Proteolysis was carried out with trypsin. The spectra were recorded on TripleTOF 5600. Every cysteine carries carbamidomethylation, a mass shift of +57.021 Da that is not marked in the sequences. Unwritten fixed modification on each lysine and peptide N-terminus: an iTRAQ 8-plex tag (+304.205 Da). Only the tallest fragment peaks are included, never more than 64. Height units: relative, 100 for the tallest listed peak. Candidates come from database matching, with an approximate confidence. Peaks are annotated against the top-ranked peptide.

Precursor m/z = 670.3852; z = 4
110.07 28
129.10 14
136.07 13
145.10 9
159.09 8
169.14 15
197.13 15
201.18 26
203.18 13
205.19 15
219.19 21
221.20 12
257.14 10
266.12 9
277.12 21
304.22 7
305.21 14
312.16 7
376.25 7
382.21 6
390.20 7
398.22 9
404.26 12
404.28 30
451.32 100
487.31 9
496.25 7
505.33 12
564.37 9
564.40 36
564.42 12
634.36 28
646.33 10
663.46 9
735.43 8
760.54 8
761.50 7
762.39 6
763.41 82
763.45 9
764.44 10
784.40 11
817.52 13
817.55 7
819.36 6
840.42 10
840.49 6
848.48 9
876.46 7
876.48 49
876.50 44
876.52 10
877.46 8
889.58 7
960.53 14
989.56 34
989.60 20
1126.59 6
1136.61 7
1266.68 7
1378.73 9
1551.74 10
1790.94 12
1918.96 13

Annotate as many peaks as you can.
H immonium 110.07, int. HQ 266.12, int. FE 277.12, intact tag 305.21, int. LFE 390.20, b1 404.28, y1 451.32, b2-H2O 487.31, b2 505.33, y2 564.40, b3 634.36, y3 663.46, b4 763.41, y11-NH3++ 763.45, y5 817.55, b5 876.50, b6 989.60, b12 1790.94

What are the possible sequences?
VTEELLFELFHQAGPVIK, probability 99%

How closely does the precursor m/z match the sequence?
We calculate m/z 670.3899, so the error is -7.0 ppm.

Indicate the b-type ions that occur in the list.
b1, b2, b3, b4, b5, b6 and b12.